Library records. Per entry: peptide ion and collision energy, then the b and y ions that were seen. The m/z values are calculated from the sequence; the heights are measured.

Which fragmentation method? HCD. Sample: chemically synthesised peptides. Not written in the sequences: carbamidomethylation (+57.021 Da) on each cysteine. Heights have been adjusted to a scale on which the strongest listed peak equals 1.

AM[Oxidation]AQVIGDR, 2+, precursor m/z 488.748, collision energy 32
175.1190/0.150 y1
219.0798/0.280 b2
290.1169/0.090 b3
290.1459/0.010 y2
347.1674/0.180 y3
418.1755/0.040 b4
453.2291/0.030 y8++
460.2514/0.330 y4
517.2439/0.020 b5
559.3198/0.350 y5
687.3784/0.320 y6
758.4155/1.000 y7

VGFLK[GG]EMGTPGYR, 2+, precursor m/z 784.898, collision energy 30
175.1190/0.080 y1
304.1656/0.330 b3
395.2037/0.040 y3
417.2496/0.060 b4
492.2565/0.690 y4
576.7770/0.120 y9++
593.3042/0.110 y5
633.3190/0.230 y10++
650.3256/0.480 y6
659.3875/0.210 b5
706.8532/0.150 y11++
735.3639/0.150 y12++
781.3661/0.470 y7
788.4301/0.060 b6
910.4088/1.000 y8
919.4706/0.100 b7
976.4921/0.040 b8
1077.5398/0.110 b9
1152.5466/0.520 y9
1265.6307/0.110 y10

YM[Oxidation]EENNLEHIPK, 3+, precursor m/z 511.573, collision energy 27
147.1128/0.130 y1
244.1656/0.840 y2
247.6579/0.110 y4++
311.1060/0.240 b2
357.2496/0.150 y3
368.7213/0.070 y6++
425.7427/0.050 y7++
440.1486/0.080 b3
482.7642/0.100 y8++
494.3085/0.170 y4
547.2855/0.160 y9++
569.1912/0.070 b4
588.7349/0.270 b9++
611.8068/1.000 y10++
623.3511/0.490 y5
645.2770/0.100 b10++
683.2341/0.120 b5
685.3245/0.730 y11++
736.4352/0.140 y6
797.2770/0.280 b6
964.5211/0.050 y8
1093.5636/0.010 y9

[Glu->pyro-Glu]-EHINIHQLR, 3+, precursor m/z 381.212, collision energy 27
175.1190/0.150 y1
249.0982/1.000 b2
277.1639/0.390 y4++
288.2030/0.170 y2
333.7059/0.130 y5++
362.1823/0.180 b3
363.6877/0.080 b6++
390.7274/0.460 y6++
416.2616/0.690 y3
427.7170/0.040 b7++
447.2694/0.430 y7++
476.2252/0.360 b4
515.7989/0.040 y8++
553.3205/0.430 y4
589.3093/0.130 b5
666.4045/0.080 y5
726.3682/0.020 b6
780.4475/0.040 y6

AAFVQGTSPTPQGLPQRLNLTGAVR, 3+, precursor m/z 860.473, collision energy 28
143.0815/0.029 b2
175.1190/0.072 y1
290.1499/0.420 b3
389.2183/0.087 b4
402.2459/0.014 y4
517.2769/0.043 b5
574.2984/0.014 b6
612.8622/0.101 y11++
675.3461/0.029 b7
697.9150/0.029 y13++
730.4206/0.014 y7
810.4706/0.188 y15++
909.5209/0.681 y17++
953.0369/0.391 y18++
1003.5607/0.217 y19++
1032.0714/1.000 y20++
1096.1007/0.522 y21++
1145.6349/0.087 y22++

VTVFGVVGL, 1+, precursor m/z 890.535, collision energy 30
189.1234/0.082 y2
201.1234/0.184 b2
288.1918/0.265 y3
300.1918/0.184 b3
447.2602/0.102 b4
504.2816/1.000 b5
591.3501/0.143 y6
603.3501/0.531 b6
702.4185/0.102 b7

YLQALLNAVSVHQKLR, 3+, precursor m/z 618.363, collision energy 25
175.1190/0.010 y1
277.1547/0.210 b2
405.2133/0.120 b3
434.2616/0.030 y7++
476.2504/0.070 b4
483.7958/0.020 y8++
519.3143/0.040 y9++
544.3566/0.010 y4
576.3358/0.140 y10++
589.3344/0.040 b5
632.8779/0.310 y11++
681.4155/0.030 y5
689.4199/0.310 y12++
702.4185/0.020 b6
724.9384/0.640 y13++
788.9677/1.000 y14++
845.5098/0.100 y15++
867.5159/0.040 y7
966.5844/0.020 y8
1037.6215/0.010 y9

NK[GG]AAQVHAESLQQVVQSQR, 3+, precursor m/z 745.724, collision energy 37
175.1190/0.460 y1
303.1775/0.070 y2
357.1881/0.440 b2
390.2096/0.350 y3
428.2252/0.150 b3
432.2278/0.060 b7++
499.2623/0.060 b4
518.2681/0.600 y4
532.2676/0.080 b9++
617.3365/1.000 y5
716.4050/0.660 y6
726.3893/0.100 b6
755.3920/0.150 y13++
844.4636/0.820 y7
863.4482/0.060 b7
934.4854/0.220 b8
939.9927/0.060 y17++
972.5221/0.510 y8
1085.6062/0.180 y9
1172.6382/0.450 y10
1301.6808/0.450 y11
1372.7179/0.570 y12
1509.7769/0.230 y13

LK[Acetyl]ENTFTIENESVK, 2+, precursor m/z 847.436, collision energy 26
147.1128/0.060 y1
284.1969/0.890 b2
333.2133/0.090 y3
413.2395/0.330 b3
462.2558/0.030 y4
527.2824/0.090 b4
576.2988/0.150 y5
628.3301/0.080 b5
705.3414/0.300 y6
775.3985/0.070 b6
790.8937/0.130 y13++
818.4254/0.200 y7
919.4731/0.490 y8
1066.5415/0.450 y9
1167.5892/0.260 y10
1281.6321/0.440 y11
1410.6747/1.000 y12